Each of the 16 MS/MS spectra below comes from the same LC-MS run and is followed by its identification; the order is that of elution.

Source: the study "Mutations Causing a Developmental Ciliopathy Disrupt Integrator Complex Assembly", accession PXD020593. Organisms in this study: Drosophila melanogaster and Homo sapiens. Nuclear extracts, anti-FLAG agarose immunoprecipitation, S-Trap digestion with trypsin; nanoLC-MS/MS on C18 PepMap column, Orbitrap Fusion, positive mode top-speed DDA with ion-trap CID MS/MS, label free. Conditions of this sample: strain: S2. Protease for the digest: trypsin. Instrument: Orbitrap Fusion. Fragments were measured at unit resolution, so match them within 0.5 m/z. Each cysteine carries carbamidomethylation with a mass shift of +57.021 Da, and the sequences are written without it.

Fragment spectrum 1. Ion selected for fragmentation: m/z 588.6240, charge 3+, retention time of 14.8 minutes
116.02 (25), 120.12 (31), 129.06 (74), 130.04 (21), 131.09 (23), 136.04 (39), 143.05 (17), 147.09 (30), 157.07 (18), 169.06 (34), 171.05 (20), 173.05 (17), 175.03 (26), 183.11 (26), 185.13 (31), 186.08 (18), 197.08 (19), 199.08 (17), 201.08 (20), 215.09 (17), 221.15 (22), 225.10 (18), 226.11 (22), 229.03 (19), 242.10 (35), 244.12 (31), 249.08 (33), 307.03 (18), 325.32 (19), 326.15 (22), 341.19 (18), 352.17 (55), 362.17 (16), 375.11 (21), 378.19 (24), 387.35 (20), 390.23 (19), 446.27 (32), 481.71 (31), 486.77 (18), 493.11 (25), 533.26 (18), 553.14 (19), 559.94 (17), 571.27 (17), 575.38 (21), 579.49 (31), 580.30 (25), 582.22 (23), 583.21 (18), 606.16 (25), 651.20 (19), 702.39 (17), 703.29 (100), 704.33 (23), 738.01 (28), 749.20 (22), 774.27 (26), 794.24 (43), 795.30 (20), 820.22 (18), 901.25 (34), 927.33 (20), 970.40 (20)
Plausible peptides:
  LQPHCSAPVAPIDACK - 99%
Molecular formula: C75H122N22O23S2
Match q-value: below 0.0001
Residues the ladder does not order: L1-Q2, P3-S6
Ion assignments: y1-H2O at 129.06 | y1 at 147.09 | b2-NH3 at 225.10 | b2 at 242.10 | y2 at 307.03 | y6^2 at 352.17 | b6^2 at 362.17 | y3 at 378.19 | b8^2 at 446.27 | b9-H2O^2 at 486.77 | y4 at 493.11 | b11^2 at 579.49 | y5 at 606.16 | y6 at 703.29 | y6+i at 704.33 | y7 at 774.27 | b7 at 794.24 | b7+i at 795.30 | y9 at 970.40

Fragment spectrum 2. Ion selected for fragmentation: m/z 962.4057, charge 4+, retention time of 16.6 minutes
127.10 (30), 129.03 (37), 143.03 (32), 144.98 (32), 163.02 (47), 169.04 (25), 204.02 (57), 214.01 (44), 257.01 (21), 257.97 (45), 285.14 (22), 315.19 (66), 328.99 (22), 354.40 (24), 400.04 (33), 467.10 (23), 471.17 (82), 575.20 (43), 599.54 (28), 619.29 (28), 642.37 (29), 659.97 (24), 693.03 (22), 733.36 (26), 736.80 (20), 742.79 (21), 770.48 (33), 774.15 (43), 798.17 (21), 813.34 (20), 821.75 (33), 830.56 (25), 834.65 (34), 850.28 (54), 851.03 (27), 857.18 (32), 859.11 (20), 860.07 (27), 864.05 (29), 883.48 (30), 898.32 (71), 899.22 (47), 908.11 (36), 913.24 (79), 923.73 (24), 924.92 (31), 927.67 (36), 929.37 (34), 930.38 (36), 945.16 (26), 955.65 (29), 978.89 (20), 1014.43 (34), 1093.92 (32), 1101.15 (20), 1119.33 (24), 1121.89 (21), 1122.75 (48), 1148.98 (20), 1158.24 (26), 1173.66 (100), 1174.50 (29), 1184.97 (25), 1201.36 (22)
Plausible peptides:
  EQQQQQSPSVQDHGCGYTQQYDSSSSSASEEQQK - 90%
Molecular formula: C153H232N48O67S
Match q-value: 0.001
Residues the ladder does not order: E1-Q2, Q6-S7, P8-Y17, T18-Q19, Y21-K34
Ion assignments: y1-H2O at 129.03 | y2-H2O at 257.01 | b2 at 257.97 | b5 at 642.37 | b7 at 857.18 | y17^2 at 945.16 | b19^2 at 1093.92 | b20^2 at 1158.24

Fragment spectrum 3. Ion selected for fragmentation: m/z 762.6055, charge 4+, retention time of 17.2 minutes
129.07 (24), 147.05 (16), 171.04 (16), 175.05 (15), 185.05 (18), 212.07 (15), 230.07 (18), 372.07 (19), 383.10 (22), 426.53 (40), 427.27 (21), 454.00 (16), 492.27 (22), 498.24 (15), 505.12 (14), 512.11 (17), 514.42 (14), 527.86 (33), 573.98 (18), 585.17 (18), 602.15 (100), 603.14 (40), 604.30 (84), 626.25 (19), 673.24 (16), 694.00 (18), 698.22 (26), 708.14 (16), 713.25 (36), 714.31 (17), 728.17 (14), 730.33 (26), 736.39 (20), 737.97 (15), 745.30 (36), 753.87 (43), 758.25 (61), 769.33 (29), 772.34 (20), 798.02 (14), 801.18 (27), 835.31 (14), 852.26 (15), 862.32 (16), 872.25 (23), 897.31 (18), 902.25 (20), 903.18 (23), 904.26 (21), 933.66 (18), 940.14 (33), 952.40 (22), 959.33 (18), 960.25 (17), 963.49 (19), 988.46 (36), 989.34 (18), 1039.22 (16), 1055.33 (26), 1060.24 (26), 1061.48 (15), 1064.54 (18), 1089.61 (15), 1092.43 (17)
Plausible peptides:
  QTLGVFSHMAPSDGKENSTTSAAQPDNEK - 99%
Molecular formula: C126H199N37O49S
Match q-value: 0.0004
Residues the ladder does not order: Q1-T2, L3-H8, M9-A10, P11-T19, D26-E28
Ion assignments: y1 at 147.05 | b2 at 230.07 | y3-H2O or a4 at 372.07 | b4-NH3 at 383.10 | y4 at 505.12 | b11^2 or y5-NH3 at 585.17 | y5 at 602.15 | y5+i at 603.14 | y6 at 730.33 | parent-H2O^4 at 758.25 | y7 at 801.18 | b8-H2O at 852.26 | y8 at 872.25 | y18^2 or y27^3 at 940.14 | y9 at 959.33 | y19^2 at 988.46 | b10-NH3 at 1055.33 | y10 at 1060.24 | y21^2 at 1089.61

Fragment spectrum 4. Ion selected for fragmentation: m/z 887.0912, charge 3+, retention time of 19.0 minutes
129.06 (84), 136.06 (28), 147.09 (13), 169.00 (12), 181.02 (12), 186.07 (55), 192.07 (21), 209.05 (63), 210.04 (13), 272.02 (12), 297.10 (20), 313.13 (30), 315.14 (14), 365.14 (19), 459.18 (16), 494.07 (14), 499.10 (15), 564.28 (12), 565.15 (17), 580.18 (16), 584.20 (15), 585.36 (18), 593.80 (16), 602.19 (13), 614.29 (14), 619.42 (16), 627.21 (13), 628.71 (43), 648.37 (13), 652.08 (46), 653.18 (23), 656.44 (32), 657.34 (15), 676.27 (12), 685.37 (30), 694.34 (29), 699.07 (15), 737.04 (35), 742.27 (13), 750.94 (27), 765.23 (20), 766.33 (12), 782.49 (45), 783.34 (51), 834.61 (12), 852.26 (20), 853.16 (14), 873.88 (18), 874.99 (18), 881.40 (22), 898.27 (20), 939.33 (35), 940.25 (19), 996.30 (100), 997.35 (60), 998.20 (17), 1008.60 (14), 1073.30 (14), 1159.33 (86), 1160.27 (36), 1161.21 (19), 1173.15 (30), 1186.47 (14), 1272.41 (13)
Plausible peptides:
  (+42.01)-SGKPSKPSSPSSSMLYGSSISAESMK - 99%
Molecular formula: C111H183N29O42S2
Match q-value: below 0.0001
Residues the ladder does not order: S1-K3, P4-S5, P7-S9, P10-S12, S24-M25
Ion assignments: immonium Y at 136.06 | y1 at 147.09 | b2-H2O at 169.00 | b3-H2O at 297.10 | b3 at 315.14 | y3 at 365.14 | y4 at 494.07 | b5 at 499.10 | y5 at 565.15 | y11^2 at 580.18 | b12^2 at 585.36 | b6 at 627.21 | b13^2 at 628.71 | y6 at 652.08 | y6+i at 653.18 | b14-H2O^2 at 685.37 | b14^2 at 694.34 | b21^3 at 699.07 | b15^2 at 750.94 | y7 at 765.23 | y7+i at 766.33 | y23^3 at 782.49 | y8 at 852.26 | y8+i at 853.16 | y17^2 at 881.40 | b9 at 898.27 | y9 at 939.33 | y9+i at 940.25 | y10 at 996.30 | y10+i at 997.35 | y11 at 1159.33 | y11+i at 1160.27 | y23^2 at 1173.15 | y12 at 1272.41

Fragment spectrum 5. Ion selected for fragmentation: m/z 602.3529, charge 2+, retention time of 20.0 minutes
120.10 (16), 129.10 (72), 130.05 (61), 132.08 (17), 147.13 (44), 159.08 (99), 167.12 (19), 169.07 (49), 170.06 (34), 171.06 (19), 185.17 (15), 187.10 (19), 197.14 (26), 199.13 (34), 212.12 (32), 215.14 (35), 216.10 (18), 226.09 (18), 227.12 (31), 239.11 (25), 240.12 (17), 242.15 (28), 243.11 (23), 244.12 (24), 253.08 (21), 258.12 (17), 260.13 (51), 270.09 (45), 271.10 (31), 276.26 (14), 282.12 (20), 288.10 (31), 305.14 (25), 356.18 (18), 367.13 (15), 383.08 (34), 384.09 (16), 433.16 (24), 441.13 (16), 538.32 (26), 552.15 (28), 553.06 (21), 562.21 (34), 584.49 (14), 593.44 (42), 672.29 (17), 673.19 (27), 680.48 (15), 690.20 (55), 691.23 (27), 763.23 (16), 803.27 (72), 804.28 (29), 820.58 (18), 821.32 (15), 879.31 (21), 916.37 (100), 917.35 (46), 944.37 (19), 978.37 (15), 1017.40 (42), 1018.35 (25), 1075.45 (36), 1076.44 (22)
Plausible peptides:
  KPVELTFELK - 90%
Molecular formula: C57H94N12O16
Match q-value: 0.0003
Residues the ladder does not order: E4-E8
Ion assignments: immonium F at 120.10 | y1-H2O at 129.10 | y1 at 147.13 | b2 at 226.09 | y2-H2O at 242.15 | y2 at 260.13 | y9^2 at 538.32 | parent-H2O^2 at 593.44 | y7 at 879.31 | b8 at 944.37 | y8 at 978.37 | y9 at 1075.45 | y9+i at 1076.44

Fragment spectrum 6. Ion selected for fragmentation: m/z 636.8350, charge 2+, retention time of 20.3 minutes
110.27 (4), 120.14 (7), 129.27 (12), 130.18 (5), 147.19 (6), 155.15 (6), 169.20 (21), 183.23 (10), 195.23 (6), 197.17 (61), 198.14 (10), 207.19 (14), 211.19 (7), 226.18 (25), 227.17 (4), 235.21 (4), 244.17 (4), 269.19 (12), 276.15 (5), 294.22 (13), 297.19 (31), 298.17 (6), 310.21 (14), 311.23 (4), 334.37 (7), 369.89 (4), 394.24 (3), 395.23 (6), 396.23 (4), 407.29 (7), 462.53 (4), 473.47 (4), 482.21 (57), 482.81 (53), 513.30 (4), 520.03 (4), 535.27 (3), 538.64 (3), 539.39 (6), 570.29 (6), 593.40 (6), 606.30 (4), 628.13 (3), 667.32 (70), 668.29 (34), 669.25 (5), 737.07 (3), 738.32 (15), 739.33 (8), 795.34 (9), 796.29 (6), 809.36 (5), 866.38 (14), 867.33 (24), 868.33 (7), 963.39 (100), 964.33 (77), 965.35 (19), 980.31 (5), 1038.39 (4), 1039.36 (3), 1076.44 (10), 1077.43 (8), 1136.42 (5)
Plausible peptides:
  SFDKGPFVTFK - 90%
Molecular formula: C62H89N13O16
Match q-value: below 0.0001
Residues the ladder does not order: D3-K4, P6-V8
Ion assignments: immonium F at 120.14 | y1 at 147.19 | a2 at 207.19 | b2 at 235.21 | y2-H2O at 276.15 | y2 at 294.22 | y3 at 395.23 | b5 at 535.27 | y10^2 at 593.40 | y6 at 738.32 | y6+i at 739.33 | y7 at 795.34 | y9 at 1038.39

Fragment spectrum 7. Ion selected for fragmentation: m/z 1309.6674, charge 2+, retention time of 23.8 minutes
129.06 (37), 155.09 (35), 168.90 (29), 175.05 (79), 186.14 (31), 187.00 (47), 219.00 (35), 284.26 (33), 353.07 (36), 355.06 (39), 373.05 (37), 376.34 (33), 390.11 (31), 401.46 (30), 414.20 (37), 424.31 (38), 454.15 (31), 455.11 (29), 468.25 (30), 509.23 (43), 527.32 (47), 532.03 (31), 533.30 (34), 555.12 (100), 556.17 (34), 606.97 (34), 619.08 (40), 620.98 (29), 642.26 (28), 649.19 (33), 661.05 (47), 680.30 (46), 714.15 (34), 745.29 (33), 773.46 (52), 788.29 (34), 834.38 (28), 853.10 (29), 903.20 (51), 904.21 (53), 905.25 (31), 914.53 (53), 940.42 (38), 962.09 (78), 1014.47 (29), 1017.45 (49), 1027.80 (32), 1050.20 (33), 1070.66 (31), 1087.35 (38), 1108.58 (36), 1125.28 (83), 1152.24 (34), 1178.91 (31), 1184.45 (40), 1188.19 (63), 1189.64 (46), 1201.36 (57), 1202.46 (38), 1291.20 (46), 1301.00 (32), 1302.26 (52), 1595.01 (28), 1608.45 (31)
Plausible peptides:
  KLEAISMMGTLELNANNNEEIKR - 90%
Molecular formula: C109H188N32O38S2
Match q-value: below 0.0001
Residues the ladder does not order: K1-I5, G9-L13, A15-N17, N18-K22
Ion assignments: y1 at 175.05 | b3-H2O at 353.07 | b5 at 555.12 | b5+i at 556.17 | b6 at 642.26 | b7 at 773.46 | y6 at 788.29 | b8 at 904.21 | b8+i at 905.25 | y9 at 1087.35 | y10 at 1201.36 | y10+i at 1202.46

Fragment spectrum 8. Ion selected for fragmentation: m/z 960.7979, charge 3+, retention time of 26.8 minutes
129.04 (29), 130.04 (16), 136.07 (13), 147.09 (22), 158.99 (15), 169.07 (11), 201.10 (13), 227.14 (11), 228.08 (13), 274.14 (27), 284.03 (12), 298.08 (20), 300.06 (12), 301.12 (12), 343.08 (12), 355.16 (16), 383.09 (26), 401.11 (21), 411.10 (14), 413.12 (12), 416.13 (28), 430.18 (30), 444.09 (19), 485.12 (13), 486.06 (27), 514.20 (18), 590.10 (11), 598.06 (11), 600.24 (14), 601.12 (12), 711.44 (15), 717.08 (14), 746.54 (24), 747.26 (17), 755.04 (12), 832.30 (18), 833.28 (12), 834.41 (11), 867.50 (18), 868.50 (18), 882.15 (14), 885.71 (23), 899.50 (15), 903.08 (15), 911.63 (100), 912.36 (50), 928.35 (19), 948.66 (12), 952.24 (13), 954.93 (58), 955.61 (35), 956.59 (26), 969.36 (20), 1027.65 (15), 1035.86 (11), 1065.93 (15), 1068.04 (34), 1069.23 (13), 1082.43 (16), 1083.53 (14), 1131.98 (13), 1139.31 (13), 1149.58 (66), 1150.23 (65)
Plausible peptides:
  QSSWEKPEALMTPAELLHNQCPWK - 90%
Molecular formula: C128H194N34O38S2
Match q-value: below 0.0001
Residues the ladder does not order: Q1-E5, P7-L16, N19-C21, P22-W23
Ion assignments: y1-H2O at 129.04 | y1 at 147.09 | immonium W at 158.99 | y3 at 430.18 | b5-H2O at 600.24 | y6 at 832.30 | y6+i at 833.28 | b23^3 at 912.36 | y7 at 969.36 | y18^2 at 1068.04 | y8 at 1082.43 | y8+i at 1083.53 | y19^2 at 1131.98

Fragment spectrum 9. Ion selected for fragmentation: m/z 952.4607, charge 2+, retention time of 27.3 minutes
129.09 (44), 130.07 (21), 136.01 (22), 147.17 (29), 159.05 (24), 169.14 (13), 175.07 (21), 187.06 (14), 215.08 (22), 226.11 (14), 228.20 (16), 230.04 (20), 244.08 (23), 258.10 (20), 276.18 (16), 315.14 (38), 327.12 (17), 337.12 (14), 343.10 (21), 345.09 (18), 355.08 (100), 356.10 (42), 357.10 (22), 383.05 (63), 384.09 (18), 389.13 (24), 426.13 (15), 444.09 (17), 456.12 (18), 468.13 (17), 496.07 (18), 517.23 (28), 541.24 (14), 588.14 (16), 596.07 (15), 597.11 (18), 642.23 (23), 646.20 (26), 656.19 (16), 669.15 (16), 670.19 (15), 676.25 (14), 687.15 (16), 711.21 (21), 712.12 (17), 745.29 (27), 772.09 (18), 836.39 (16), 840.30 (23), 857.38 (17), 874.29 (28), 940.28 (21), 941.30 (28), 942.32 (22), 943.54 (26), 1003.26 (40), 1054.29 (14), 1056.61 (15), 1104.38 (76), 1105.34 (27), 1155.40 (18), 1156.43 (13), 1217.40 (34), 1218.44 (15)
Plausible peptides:
  VDQTNELTEEVEQLEK - 99%
Molecular formula: C79H130N20O34
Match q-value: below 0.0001
Residues the ladder does not order: V1-D2, N5-E6, E15-K16
Ion assignments: y1-H2O at 129.09 | a2 at 187.06 | b2 at 215.08 | y2 at 276.18 | a3 at 315.14 | b3 at 343.10 | y3 at 389.13 | b4-H2O at 426.13 | b4 at 444.09 | y4 at 517.23 | y5 at 646.20 | b6-H2O at 669.15 | b6 at 687.15 | y6 at 745.29 | y7 at 874.29 | parent-H2O^2 at 943.54 | y8 at 1003.26 | y9 at 1104.38 | y9+i at 1105.34 | y10 at 1217.40 | y10+i at 1218.44

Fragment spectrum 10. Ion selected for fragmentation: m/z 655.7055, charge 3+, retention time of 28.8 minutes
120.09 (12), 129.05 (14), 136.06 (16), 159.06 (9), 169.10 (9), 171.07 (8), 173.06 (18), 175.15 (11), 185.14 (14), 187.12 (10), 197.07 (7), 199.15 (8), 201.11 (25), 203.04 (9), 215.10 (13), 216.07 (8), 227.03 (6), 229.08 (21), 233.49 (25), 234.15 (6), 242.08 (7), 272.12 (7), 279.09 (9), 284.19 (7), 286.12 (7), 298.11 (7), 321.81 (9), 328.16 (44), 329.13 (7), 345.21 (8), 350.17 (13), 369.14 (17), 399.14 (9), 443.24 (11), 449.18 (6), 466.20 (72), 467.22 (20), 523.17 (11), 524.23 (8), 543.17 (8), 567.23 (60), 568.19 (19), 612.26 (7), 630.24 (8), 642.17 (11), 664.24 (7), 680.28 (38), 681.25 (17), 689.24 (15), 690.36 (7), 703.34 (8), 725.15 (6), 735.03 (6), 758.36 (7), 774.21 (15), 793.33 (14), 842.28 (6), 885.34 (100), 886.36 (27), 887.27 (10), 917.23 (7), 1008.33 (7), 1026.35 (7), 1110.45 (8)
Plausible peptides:
  VESVQLSLTSQLITPPPR - 99%
Molecular formula: C87H149N23O28
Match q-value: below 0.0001
Residues the ladder does not order: V1-E2, S3-Q5, L6-S7, L8-S10
Ion assignments: y1 at 175.15 | y3^2 at 185.14 | a2 at 201.11 | b2 at 229.08 | y4^2 at 233.49 | y2 at 272.12 | y5^2 at 284.19 | b3-H2O at 298.11 | y3 at 369.14 | y4-NH3 at 449.18 | y4 at 466.20 | y4+i at 467.22 | b10^2 at 523.17 | b5 at 543.17 | y5 at 567.23 | y5+i at 568.19 | y11^2 at 612.26 | y6 at 680.28 | y6+i at 681.25 | y7 at 793.33

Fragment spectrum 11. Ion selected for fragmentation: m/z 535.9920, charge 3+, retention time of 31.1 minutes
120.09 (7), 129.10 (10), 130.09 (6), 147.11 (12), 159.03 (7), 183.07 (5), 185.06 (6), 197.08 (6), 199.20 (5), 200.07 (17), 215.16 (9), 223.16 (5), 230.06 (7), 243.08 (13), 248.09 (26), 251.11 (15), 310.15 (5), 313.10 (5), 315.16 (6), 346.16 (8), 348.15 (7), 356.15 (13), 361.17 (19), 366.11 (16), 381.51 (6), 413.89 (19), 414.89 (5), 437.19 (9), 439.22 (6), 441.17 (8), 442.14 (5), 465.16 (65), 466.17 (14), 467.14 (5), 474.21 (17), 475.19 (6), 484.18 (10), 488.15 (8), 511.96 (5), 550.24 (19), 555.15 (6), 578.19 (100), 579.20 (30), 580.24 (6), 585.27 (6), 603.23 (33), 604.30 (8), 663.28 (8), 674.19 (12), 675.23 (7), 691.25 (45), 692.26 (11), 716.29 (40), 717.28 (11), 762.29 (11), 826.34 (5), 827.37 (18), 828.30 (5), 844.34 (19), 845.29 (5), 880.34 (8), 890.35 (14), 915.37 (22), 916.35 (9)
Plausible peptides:
  HLDVIIAQIEIITK - 99%
Molecular formula: C74H128N18O21
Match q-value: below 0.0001
Residues the ladder does not order: H1-L2
Ion assignments: y1 at 147.11 | y2-H2O at 230.06 | y2 at 248.09 | b2 at 251.11 | b6^2 at 346.16 | y3 at 361.17 | b3 at 366.11 | b7^2 at 381.51 | b4 at 465.16 | b4+i at 466.17 | y4 at 474.21 | y4+i at 475.19 | a5 at 550.24 | b5 at 578.19 | b5+i at 579.20 | y5-H2O at 585.27 | y5 at 603.23 | y5+i at 604.30 | a6 at 663.28 | b6 at 691.25 | b6+i at 692.26 | y6 at 716.29 | y6+i at 717.28 | b7 at 762.29 | y7-H2O at 826.34 | y7-NH3 at 827.37 | y7-NH3+i at 828.30 | y7 at 844.34 | y7+i at 845.29 | b8 at 890.35 | y8 at 915.37 | y8+i at 916.35

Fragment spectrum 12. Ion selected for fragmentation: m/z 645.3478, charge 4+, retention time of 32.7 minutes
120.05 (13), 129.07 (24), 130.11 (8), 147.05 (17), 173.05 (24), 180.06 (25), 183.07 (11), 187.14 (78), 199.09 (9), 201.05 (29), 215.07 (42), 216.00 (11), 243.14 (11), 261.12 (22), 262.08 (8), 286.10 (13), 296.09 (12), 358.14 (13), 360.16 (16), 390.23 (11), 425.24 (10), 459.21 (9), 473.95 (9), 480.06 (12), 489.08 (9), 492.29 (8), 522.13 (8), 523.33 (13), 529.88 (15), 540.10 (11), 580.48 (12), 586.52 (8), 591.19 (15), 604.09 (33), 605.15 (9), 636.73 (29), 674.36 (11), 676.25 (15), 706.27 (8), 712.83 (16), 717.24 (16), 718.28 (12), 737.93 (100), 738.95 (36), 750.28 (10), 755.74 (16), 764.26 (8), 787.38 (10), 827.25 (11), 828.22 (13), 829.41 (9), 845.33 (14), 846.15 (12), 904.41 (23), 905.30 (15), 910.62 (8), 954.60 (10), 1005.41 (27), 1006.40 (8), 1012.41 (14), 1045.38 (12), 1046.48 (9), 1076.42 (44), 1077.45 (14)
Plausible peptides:
  EALEDIVGHLQSQLSIQLDVKDK - 99%
Molecular formula: C112H188N30O39
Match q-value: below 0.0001
Residues the ladder does not order: E1-A2, L3-I6, V7-G8, H9-L14, S15-I16, K21-D22
Ion assignments: y1-H2O at 129.07 | y1 at 147.05 | a2 at 173.05 | b2-H2O at 183.07 | b2 at 201.05 | a3 at 286.10 | b3-H2O at 296.09 | y3 at 390.23 | y4 at 489.08 | y9^2 at 523.33 | b5-H2O at 540.10 | y5 at 604.09 | y5+i at 605.15 | y6 at 717.24 | b8 at 827.25 | y7 at 845.33 | y17^2 at 954.60 | y9 or b19^2 at 1045.38

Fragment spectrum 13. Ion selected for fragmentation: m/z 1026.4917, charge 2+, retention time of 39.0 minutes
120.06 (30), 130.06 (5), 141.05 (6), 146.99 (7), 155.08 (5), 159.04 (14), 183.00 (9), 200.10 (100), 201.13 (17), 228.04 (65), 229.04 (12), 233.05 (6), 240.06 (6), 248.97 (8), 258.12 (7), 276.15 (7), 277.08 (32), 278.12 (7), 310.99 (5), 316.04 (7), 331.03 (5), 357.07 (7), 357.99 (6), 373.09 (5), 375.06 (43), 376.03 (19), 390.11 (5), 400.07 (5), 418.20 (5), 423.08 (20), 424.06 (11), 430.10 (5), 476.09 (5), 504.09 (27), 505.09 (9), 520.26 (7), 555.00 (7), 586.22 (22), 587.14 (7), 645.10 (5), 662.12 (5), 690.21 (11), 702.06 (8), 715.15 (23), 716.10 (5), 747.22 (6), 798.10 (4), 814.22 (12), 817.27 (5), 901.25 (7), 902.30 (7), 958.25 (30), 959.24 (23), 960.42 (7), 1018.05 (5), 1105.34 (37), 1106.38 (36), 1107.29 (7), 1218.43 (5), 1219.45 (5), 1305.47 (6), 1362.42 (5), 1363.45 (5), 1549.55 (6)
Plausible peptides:
  NIFEWGSIFGSVEYFEK - 99%
Molecular formula: C99H134N20O28
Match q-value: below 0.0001
Residues the ladder does not order: N1-I2
Ion assignments: immonium F at 120.06 | y1 at 146.99 | immonium W at 159.04 | a2 at 200.10 | b2 at 228.04 | y2-H2O at 258.12 | y2 at 276.15 | b3-H2O at 357.07 | b3 at 375.06 | y3 at 423.08 | a4 at 476.09 | b4 at 504.09 | b4+i at 505.09 | y4 at 586.22 | y4+i at 587.14 | a5 at 662.12 | b5 at 690.21 | y5 at 715.15 | y5+i at 716.10 | b6 at 747.22 | y6 at 814.22 | b7-NH3 at 817.27 | y7 at 901.25 | y8 at 958.25 | y8+i at 959.24 | y9 at 1105.34 | y10 at 1218.43 | y10+i at 1219.45 | y11 at 1305.47 | y12 at 1362.42 | y12+i at 1363.45

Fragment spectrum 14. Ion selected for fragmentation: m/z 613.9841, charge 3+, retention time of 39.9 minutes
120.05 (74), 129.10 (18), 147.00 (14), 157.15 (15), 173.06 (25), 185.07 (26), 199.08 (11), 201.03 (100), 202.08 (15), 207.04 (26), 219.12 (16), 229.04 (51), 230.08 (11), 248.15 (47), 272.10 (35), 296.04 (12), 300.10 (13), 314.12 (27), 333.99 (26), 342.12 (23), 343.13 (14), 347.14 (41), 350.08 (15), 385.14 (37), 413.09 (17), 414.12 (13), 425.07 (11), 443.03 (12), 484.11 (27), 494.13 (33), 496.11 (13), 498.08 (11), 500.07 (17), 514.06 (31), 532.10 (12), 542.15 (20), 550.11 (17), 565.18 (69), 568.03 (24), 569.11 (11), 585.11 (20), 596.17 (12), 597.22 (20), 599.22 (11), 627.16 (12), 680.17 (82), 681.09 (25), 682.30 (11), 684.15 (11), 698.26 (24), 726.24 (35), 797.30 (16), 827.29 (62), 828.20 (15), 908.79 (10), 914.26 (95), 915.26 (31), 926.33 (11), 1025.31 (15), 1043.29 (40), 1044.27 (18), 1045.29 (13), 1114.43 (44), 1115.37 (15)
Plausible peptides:
  VELAEAIAESFDAFVTK - 99%
Molecular formula: C84H130N18O28
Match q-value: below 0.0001
Residues the ladder does not order: V1-E2, A6-I7
Ion assignments: immonium F at 120.05 | y1 at 147.00 | a2 at 201.03 | b2 at 229.04 | y2 at 248.15 | a3 at 314.12 | b3 at 342.12 | y3 at 347.14 | a4 at 385.14 | b4 at 413.09 | y4 at 494.13 | b10-H2O^2 at 498.08 | b5 at 542.15 | y5 at 565.18 | y6 at 680.17 | y6+i at 681.09 | a7 at 698.26 | b7 at 726.24 | b8 at 797.30 | y7 at 827.29 | y7+i at 828.20 | y8 at 914.26 | y8+i at 915.26 | b9 at 926.33 | y9-H2O at 1025.31 | y9 at 1043.29 | y9+i at 1044.27 | y10 at 1114.43 | y10+i at 1115.37

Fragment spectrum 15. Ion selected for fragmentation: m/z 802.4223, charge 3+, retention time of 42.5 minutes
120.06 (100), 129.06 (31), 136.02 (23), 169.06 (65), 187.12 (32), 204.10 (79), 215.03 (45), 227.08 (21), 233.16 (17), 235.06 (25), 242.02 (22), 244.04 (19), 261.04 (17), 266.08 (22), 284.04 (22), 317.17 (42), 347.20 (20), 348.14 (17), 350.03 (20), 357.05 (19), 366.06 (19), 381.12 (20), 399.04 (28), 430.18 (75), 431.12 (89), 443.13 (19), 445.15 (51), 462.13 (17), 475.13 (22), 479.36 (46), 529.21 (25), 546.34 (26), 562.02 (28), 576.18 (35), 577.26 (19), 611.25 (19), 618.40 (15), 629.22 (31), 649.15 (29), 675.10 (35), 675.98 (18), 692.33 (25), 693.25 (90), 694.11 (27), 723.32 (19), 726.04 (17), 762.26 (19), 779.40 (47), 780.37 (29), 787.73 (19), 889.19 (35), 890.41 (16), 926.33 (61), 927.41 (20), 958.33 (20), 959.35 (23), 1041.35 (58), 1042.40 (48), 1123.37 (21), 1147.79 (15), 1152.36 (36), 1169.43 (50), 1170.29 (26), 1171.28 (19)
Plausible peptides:
  TLIM(+15.99)AM(+15.99)PVSFLQDFSYVLLGK - 99%
Molecular formula: C112H177N23O31S2
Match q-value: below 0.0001
Residues the ladder does not order: I3-M4, P7-V8, S9-F10, G20-K21
Ion assignments: immonium F at 120.06 | y1-H2O at 129.06 | immonium Y at 136.02 | a2 at 187.12 | y2 at 204.10 | b2 at 215.03 | y3 at 317.17 | y4 at 430.18 | b4 at 475.13 | y5 at 529.21 | b5 at 546.34 | y6 at 692.33 | b6 at 693.25 | b6+i at 694.11 | y7-NH3 or a7 at 762.26 | y7 at 779.40 | y7+i at 780.37 | b8 at 889.19 | y8 at 926.33 | y8+i at 927.41 | b9-H2O at 958.33 | y9 at 1041.35 | y9+i at 1042.40 | b10 at 1123.37 | y20^2 at 1152.36 | y10 at 1169.43 | y10+i at 1170.29

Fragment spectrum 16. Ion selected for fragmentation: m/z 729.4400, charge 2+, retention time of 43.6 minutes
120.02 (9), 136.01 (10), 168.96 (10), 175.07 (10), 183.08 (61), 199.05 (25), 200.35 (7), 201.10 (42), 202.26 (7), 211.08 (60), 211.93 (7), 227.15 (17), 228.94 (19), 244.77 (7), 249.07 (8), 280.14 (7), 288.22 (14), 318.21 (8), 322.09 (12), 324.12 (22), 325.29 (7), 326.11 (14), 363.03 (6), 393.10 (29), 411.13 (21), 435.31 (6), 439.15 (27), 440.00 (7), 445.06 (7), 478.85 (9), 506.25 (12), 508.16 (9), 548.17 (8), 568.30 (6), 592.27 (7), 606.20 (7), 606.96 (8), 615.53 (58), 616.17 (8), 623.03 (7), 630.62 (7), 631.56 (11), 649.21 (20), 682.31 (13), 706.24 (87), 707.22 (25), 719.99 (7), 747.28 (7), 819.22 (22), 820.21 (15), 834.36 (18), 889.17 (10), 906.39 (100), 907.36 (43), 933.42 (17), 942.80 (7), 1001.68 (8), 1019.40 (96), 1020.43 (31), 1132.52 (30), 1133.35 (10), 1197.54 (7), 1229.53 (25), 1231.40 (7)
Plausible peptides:
  DIPLLSLGTILFR - 99%
Molecular formula: C69H116N16O18
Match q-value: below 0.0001
Residues the ladder does not order: D1-I2
Ion assignments: immonium F at 120.02 | y1 at 175.07 | a2 at 201.10 | b2-H2O at 211.08 | b2 at 228.94 | y2 at 322.09 | b3 at 326.11 | a4 at 411.13 | b4 at 439.15 | b4+i at 440.00 | y4 at 548.17 | y11-H2O^2 at 606.20 | y11^2 at 615.53 | y5 at 649.21 | y6 at 706.24 | y6+i at 707.22 | y7 at 819.22 | y7+i at 820.21 | y8 at 906.39 | y8+i at 907.36 | y9 at 1019.40 | y9+i at 1020.43 | y10 at 1132.52 | y10+i at 1133.35 | y11 at 1229.53